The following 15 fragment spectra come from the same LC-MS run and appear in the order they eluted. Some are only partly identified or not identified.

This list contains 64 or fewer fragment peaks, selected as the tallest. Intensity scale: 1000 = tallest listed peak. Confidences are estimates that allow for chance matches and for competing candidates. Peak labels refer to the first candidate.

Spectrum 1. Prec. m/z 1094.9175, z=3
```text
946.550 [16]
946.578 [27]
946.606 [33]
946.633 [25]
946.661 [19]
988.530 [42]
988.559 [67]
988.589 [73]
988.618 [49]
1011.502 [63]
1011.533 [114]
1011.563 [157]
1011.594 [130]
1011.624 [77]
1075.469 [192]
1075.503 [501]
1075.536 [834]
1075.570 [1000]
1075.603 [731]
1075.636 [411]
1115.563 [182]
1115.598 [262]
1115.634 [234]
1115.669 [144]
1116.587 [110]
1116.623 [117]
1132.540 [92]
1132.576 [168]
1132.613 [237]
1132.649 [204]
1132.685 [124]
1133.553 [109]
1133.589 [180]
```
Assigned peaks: nothing assigned
Peptide: unidentified

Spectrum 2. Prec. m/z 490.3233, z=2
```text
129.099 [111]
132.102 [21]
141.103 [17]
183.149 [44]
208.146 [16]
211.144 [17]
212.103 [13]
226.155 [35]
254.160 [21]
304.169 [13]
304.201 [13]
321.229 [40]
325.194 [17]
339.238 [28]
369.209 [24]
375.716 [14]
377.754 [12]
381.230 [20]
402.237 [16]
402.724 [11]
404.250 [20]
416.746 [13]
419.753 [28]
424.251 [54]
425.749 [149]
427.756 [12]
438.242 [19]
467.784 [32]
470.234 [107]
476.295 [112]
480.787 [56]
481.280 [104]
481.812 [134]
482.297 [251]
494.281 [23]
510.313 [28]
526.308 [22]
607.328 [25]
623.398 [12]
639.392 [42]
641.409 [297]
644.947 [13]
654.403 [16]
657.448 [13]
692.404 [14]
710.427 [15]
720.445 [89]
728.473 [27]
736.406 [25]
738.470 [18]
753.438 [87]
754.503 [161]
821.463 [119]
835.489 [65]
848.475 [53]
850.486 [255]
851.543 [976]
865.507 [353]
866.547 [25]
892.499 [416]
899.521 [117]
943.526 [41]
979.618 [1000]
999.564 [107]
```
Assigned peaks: 132.102 [y1+ +L] | 641.409 [y6+] | 754.503 [y7+ +L] | 377.754 [y7++] | 851.543 [y8+ +P] | 226.155 [b2+ +KP] | 339.238 [b3+ +L] | 720.445 [b7+] | 208.146 [b2-H2O+] | 321.229 [b3-H2O+] | 481.812 [precursor-NH3++] | 510.313 [int PRAGK]
Peptide: KPLPRAGKL
Certainty: 85%

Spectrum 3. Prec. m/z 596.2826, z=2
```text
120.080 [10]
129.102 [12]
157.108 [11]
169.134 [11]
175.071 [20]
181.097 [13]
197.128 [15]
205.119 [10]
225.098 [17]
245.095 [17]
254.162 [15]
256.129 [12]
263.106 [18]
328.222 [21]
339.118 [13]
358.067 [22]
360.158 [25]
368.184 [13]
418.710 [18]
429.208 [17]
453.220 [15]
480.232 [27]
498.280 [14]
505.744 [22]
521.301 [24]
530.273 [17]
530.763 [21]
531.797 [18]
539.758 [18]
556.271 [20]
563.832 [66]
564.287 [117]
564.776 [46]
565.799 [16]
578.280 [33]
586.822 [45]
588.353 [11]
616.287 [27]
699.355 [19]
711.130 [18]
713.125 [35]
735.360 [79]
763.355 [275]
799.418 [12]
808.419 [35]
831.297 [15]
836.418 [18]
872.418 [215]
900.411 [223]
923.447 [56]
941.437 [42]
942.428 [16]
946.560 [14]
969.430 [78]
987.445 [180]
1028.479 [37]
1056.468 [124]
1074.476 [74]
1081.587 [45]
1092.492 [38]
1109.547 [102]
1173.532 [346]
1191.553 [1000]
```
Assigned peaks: 205.119 [y2+ +SV] | 429.208 [y4+ +HS] | 245.095 [b2+ +M(ox)P] | 616.287 [b5+ +RTN] | 763.355 [b6+ +F] | 900.411 [b7+ +H] | 987.445 [b8+ +S] | 1074.476 [b9+ +S] | 181.097 [b2-CH4SO+] | 699.355 [b6-CH4SO+] | 836.418 [b7-CH4SO+] | 923.447 [b8-CH4SO+] | 969.430 [b8-H2O+] | 1056.468 [b9-H2O+] | 735.360 [a6+] | 872.418 [a7+] | 564.287 [precursor-CH4SO++] | 1191.553 [precursor+] | 120.080 [immonium F]
Peptide: M(ox)PRTNFHSSV
Certainty: 95%

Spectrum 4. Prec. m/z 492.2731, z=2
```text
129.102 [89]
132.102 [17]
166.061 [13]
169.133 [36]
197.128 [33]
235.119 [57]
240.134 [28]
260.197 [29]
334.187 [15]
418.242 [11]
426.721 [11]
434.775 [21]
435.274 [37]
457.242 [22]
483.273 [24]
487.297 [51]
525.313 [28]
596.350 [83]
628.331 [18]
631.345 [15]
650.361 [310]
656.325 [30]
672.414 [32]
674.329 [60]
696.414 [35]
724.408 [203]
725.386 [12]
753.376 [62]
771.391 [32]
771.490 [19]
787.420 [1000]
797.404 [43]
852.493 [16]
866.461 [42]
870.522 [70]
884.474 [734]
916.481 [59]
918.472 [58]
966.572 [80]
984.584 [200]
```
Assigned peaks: 132.102 [y1+ +L] | 487.297 [y4+ +RQA] | 650.361 [y5+ +Y] | 787.420 [y6+ +H] | 884.474 [y7+ +P] | 197.128 [b2+ +VP] | 334.187 [b3+ +H] | 169.133 [a2+] | 483.273 [precursor-H2O++] | 235.119 [int PH] | 753.376 [int PHYRQA]
Peptide: VPHYRQAL
Certainty: 95%

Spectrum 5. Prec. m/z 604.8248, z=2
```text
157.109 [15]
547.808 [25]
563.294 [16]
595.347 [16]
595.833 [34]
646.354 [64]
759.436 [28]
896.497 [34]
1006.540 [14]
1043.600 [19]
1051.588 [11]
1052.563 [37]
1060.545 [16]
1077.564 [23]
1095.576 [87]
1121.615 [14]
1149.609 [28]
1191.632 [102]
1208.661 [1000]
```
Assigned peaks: 646.354 [y6+] | 759.436 [y7+ +L] | 896.497 [y8+ +H] | 1121.615 [y10+ +PQ] | 563.294 [b5+] | 1006.540 [y9-H2O+]
Peptide: SPQHLPSRSSL
Certainty: 90%

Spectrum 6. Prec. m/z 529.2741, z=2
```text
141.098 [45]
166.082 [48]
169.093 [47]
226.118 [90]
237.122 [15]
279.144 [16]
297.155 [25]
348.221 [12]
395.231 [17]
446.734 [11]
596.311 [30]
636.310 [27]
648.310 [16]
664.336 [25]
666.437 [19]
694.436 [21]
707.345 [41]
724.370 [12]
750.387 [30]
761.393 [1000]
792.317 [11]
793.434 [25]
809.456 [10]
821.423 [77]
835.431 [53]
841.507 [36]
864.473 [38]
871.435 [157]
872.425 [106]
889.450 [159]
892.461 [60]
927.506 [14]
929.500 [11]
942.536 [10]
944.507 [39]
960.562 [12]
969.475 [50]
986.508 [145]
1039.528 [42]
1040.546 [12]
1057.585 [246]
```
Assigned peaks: 237.122 [y2+ +AF] | 664.336 [y6+] | 761.393 [y7+ +P] | 889.450 [y8+ +Q] | 986.508 [y9+ +P] | 297.155 [b3+ +APQ] | 750.387 [b7+] | 821.423 [b8+ +A] | 892.461 [b9+ +A] | 446.734 [b9++] | 871.435 [y8-H2O+] | 872.425 [y8-NH3+] | 969.475 [y9-NH3+] | 279.144 [b3-H2O+] | 793.434 [a8+] | 226.118 [int PQ] | 596.311 [int PAREAA]
Peptide: APQPAREAAF
Certainty: 99%

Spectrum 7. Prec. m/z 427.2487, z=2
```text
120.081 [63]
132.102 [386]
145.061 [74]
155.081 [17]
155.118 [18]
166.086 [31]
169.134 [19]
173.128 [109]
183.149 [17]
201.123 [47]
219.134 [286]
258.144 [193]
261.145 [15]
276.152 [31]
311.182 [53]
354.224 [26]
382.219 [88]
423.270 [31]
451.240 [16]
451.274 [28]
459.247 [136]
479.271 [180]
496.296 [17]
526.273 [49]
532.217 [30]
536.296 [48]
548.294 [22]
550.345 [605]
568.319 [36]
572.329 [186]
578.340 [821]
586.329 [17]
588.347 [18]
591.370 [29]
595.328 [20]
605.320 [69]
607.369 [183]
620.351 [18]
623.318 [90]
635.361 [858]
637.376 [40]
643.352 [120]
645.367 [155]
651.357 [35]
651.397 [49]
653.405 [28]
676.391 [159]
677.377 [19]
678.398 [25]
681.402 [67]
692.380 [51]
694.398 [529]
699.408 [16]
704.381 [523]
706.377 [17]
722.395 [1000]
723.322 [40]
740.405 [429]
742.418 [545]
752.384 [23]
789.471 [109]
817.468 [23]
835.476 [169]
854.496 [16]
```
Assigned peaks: 132.102 [y1+ +I] | 219.134 [y2+ +S] | 276.152 [y3+ +G] | 699.408 [y7+] | 155.081 [b2+ +GP] | 311.182 [b3+ +R] | 382.219 [b4+ +A] | 479.271 [b5+ +P] | 578.340 [b6+ +V] | 635.361 [b7+ +G] | 722.395 [b8+ +S] | 201.123 [y2-H2O+] | 258.144 [y3-H2O+] | 681.402 [y7-H2O+] | 704.381 [b8-H2O+] | 354.224 [a4+] | 451.274 [a5+] | 550.345 [a6+] | 607.369 [a7+] | 694.398 [a8+] | 145.061 [int GS]
Peptide: GPRAPVGSI
Certainty: 98%

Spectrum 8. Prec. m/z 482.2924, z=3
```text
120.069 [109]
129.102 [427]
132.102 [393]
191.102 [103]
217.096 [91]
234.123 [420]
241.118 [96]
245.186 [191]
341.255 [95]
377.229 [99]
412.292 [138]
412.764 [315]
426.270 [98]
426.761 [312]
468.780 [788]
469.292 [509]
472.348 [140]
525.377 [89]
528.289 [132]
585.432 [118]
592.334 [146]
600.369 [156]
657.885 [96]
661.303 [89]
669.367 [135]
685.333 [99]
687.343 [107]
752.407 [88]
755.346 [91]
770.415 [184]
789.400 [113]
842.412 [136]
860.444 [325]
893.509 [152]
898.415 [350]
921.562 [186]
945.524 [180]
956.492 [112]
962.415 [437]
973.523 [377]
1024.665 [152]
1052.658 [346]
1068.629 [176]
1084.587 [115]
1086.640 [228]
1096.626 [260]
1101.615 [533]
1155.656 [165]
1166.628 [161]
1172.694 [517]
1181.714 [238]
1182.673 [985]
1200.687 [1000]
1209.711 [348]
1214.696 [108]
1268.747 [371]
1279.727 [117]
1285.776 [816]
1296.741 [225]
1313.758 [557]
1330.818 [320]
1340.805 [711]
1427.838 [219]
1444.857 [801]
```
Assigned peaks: 132.102 [y1+ +I] | 245.186 [y2+ +I] | 472.348 [y4+ +KV] | 585.432 [y5+ +I] | 1330.818 [y11+] | 661.303 [b5+] | 789.400 [b6+ +K] | 860.444 [b7+ +A] | 973.523 [b8+ +I] | 1101.615 [b9+ +K] | 1200.687 [b10+ +V] | 1313.758 [b11+ +I] | 956.492 [b8-NH3+] | 1084.587 [b9-NH3+] | 1182.673 [b10-H2O+] | 592.334 [b10-NH3++] | 1296.741 [b11-NH3+] | 234.123 [a2+] | 945.524 [a8+] | 1172.694 [a10+] | 1285.776 [a11+] | 1444.857 [precursor+] | 341.255 [int IKV] | 412.292 [int AIKV] | 528.289 [int ERNK]
Peptide: NFERNKAIKVII
Certainty: 98%

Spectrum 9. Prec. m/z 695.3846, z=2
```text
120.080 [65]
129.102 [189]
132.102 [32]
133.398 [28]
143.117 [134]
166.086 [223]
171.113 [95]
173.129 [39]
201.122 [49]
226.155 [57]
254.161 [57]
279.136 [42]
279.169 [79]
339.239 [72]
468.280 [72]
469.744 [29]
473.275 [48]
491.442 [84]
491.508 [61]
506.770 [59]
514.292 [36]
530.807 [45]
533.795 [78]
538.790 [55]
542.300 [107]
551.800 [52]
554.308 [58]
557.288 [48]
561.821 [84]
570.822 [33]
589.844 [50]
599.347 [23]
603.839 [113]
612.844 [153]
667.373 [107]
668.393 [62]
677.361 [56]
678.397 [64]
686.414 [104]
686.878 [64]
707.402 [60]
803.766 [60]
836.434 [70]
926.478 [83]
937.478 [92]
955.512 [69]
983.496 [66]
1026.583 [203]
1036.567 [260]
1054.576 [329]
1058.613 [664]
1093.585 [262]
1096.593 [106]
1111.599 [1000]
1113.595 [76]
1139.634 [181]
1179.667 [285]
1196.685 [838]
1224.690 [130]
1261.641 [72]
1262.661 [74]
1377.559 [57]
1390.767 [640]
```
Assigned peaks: 166.086 [y1+ +F] | 279.169 [y2+ +I] | 226.155 [b2+ +KP] | 339.239 [b3+ +I] | 468.280 [b4+ +E] | 955.512 [b8+] | 1054.576 [b9+ +V] | 1111.599 [b10+ +G] | 1224.690 [b11+ +I] | 612.844 [b11++] | 707.402 [b6-H2O+] | 469.744 [b8-NH3++] | 1036.567 [b9-H2O+] | 1093.585 [b10-H2O+] | 603.839 [b11-H2O++] | 1026.583 [a9+] | 1196.685 [a11+] | 120.080 [immonium F]
Peptide: KPIEKEETVGIF
Certainty: 98%

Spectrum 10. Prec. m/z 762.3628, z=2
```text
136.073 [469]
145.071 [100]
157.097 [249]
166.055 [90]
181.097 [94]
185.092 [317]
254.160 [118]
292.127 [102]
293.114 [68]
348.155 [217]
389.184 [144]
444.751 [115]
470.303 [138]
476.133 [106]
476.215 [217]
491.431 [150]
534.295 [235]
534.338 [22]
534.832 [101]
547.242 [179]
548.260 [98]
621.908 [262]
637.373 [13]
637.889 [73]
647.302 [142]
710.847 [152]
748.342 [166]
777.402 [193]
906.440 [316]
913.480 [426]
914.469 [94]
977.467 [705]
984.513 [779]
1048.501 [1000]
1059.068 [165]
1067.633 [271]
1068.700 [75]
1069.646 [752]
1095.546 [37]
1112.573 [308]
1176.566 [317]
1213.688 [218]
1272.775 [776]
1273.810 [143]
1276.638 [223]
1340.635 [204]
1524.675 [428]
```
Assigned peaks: 777.402 [y6+] | 906.440 [y7+ +E] | 977.467 [y8+ +A] | 1048.501 [y9+ +A] | 1176.566 [y10+ +Q] | 185.092 [b2+ +SP] | 348.155 [b3+ +Y] | 476.215 [b4+ +Q] | 547.242 [b5+ +A] | 913.480 [y8-CH4SO+] | 984.513 [y9-CH4SO+] | 1112.573 [y10-CH4SO+] | 157.097 [a2+] | 389.184 [int PYQ] | 136.073 [immonium Y]
Peptide: SPYQAAEQDM(ox)RVL
Certainty: 95%

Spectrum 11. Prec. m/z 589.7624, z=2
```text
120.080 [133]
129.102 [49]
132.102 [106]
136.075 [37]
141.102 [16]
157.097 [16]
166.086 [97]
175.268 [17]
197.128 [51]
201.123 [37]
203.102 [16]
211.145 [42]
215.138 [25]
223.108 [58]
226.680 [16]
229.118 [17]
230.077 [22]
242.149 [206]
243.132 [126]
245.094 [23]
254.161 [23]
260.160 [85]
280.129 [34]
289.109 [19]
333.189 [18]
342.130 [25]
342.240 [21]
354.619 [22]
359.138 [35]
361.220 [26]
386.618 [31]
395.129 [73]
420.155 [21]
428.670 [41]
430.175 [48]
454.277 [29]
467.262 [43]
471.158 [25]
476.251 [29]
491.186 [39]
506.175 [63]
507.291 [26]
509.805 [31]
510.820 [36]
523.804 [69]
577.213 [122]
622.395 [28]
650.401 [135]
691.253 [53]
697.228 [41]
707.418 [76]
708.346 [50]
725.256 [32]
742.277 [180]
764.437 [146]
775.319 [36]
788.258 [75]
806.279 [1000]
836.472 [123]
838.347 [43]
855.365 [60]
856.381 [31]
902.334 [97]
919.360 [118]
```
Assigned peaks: nothing assigned
Peptide: no peptide assigned

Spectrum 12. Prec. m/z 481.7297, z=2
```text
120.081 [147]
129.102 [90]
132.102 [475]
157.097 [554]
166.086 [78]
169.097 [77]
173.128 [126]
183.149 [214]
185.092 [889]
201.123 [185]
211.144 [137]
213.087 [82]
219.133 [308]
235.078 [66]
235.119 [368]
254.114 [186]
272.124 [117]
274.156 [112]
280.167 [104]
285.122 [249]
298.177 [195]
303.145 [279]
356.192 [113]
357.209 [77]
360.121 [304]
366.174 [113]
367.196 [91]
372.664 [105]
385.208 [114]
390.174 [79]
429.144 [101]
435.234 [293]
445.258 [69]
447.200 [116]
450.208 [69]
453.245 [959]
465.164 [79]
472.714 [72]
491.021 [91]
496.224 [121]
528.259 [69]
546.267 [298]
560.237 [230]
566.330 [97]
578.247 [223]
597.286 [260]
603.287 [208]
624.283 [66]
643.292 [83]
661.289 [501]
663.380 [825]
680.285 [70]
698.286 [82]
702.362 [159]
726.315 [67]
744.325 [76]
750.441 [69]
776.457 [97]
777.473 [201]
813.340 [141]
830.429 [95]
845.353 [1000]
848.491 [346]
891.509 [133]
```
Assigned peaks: 132.102 [y1+ +L] | 219.133 [y2+ +S] | 578.247 [y5+ +PDM(ox)] | 185.092 [b2+ +SP] | 272.124 [b3+ +S] | 385.208 [b4+ +L] | 597.286 [b6+ +PD] | 744.325 [b7+ +M(ox)] | 201.123 [y2-H2O+] | 560.237 [y5-H2O+] | 254.114 [b3-H2O+] | 367.196 [b4-H2O+] | 726.315 [b7-H2O+] | 813.340 [b8-H2O+] | 157.097 [a2+] | 280.167 [int PSL-H2O] | 298.177 [int PSL] | 360.121 [int PDM(ox)]
Peptide: SPSLPDM(ox)SL
Certainty: 98%

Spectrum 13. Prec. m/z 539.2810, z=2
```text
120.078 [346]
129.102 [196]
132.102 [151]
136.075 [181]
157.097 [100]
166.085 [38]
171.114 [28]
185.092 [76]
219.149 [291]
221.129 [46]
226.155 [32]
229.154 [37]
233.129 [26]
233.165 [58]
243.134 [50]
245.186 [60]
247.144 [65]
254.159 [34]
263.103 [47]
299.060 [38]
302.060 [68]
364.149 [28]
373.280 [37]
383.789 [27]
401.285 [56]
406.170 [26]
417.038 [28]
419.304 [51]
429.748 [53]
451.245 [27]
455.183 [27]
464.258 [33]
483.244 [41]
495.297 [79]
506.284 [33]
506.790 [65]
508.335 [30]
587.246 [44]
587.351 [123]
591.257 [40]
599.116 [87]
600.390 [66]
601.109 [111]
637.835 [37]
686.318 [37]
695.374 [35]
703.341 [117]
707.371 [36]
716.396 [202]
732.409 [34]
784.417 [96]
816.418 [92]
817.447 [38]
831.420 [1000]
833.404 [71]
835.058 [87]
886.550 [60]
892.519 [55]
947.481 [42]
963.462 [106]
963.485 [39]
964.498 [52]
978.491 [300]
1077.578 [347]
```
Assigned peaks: 132.102 [y1+ +L] | 245.186 [y2+ +I] | 401.285 [y3+ +R] | 587.351 [y5+ +AD] | 716.396 [y6+ +E] | 831.420 [y7+ +D] | 978.491 [y8+ +F] | 247.144 [b2+ +VF] | 219.149 [a2+] | 263.103 [int FD] | 120.078 [immonium F]
Peptide: VFDEADRIL
Certainty: 99%

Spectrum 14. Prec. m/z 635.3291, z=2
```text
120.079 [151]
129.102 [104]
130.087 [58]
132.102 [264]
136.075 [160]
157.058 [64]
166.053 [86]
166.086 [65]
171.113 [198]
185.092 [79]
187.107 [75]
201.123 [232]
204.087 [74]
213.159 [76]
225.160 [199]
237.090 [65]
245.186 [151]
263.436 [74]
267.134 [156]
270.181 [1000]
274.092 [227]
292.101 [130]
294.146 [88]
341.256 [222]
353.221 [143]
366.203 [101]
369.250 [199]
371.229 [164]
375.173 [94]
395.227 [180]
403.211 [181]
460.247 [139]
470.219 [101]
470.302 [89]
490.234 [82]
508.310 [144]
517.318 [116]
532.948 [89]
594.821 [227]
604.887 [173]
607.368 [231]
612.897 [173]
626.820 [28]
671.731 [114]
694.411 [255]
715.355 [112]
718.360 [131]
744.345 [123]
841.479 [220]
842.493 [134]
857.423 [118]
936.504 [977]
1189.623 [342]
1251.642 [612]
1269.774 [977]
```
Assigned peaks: nothing assigned
Peptide: none found

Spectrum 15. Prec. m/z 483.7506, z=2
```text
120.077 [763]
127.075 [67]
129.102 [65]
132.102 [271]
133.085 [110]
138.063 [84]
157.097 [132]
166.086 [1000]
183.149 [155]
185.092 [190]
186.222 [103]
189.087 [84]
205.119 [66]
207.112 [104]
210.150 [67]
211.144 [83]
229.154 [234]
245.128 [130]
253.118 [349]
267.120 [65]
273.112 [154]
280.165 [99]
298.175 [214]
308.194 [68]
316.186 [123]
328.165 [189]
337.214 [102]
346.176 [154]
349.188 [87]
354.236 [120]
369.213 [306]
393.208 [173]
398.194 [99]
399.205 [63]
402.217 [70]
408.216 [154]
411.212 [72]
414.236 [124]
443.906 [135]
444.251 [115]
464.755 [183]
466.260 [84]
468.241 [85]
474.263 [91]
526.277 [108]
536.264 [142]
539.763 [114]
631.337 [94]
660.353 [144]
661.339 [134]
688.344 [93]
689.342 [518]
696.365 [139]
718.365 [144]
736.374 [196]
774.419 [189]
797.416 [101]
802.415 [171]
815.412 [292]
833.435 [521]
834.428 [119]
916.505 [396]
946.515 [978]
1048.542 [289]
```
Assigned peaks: 166.086 [y1+ +F] | 253.118 [y2+ +S] | 185.092 [b2+ +SP] | 298.175 [b3+ +L] | 369.213 [b4+ +A] | 466.260 [b5+ +P] | 280.165 [b3-H2O+] | 696.365 [b7-H2O+] | 157.097 [a2+] | 328.165 [int PFT-H2O] | 346.176 [int PFT]
Peptide: SPLAPFTSF
Certainty: 95%

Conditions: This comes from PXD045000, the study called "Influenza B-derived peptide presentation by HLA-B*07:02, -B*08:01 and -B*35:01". Sample organism: Homo sapiens. Experimental condition: strain: C1R.B*07:02; material: B-lymphoblastoid cells; genotype: transfected with HLA-B*07:02; treatment: uninfected; extract: HLA class I peptides immunopurified with W6/32 antibody; fraction: pool 1. No protease digestion was performed before the peptides were measured. MS/MS acquired on Q Exactive.